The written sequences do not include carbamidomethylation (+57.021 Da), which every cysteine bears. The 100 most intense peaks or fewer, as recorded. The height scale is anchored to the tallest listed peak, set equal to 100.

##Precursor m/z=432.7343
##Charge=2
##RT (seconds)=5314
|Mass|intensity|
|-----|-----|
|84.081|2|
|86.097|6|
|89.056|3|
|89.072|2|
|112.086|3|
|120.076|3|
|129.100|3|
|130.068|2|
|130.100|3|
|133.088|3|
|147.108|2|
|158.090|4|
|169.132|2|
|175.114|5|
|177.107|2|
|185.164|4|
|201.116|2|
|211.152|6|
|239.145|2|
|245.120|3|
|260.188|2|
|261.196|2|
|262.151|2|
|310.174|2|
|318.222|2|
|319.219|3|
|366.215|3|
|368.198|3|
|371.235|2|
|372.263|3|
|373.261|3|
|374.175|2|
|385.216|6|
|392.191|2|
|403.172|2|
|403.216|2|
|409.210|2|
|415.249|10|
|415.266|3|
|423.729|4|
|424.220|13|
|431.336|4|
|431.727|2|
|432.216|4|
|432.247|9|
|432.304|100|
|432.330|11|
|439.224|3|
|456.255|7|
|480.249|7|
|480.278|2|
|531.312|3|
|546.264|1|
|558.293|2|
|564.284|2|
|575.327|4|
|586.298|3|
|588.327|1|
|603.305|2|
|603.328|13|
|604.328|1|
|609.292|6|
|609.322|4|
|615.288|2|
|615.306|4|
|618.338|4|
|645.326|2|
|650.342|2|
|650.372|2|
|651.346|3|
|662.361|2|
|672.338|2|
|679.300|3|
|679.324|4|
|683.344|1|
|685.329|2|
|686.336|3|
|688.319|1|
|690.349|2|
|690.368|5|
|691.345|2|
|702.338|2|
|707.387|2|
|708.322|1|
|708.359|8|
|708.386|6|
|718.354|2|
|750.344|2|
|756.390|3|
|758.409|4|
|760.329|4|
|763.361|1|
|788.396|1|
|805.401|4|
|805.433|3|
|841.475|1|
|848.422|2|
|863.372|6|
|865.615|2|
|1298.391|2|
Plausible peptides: {"RVEAFSR": "firm, 99%"}
Calculated monoisotopic mass: 863.4613 Da | Error: -8.4 ppm | Cleavages seen: 6 of 6 | Observed mass: 863.454 Da
Explained peaks:
| m/z | ion |
|---|---|
| 424.22 | precursor-NH3++ |
| 603.33 | b5 |
| 708.36 | y6 |
| 456.26 | b4 |
| 480.25 | y4 |
| 609.29 | y5 |
| 385.22 | b3 |
| 175.11 | y1 |
| 423.73 | precursor-H2O++ |
| 575.33 | a5 |
| 158.09 | y1-NH3 |
| 439.22 | b4-NH3 |
| 245.12 | y2-NH3 |
| 586.30 | b5-NH3 |
| 112.09 | Imm-R-NH3 |
| 239.15 | b2-NH3 |
| 691.35 | y6-NH3 |
| 409.21 | y3 |
| 672.34 | b6-H2O |
| 690.35 | b6 |
| 262.15 | y2 |
| 392.19 | y3-NH3 |
| 604.33 | b5 isotope |

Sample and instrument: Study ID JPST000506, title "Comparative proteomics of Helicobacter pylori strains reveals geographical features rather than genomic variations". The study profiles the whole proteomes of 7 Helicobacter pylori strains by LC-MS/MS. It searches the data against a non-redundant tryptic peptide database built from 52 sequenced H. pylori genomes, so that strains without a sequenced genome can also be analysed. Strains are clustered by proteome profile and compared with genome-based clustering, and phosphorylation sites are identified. Experimental condition: organism: Helicobacter pylori. The protease here was trypsin.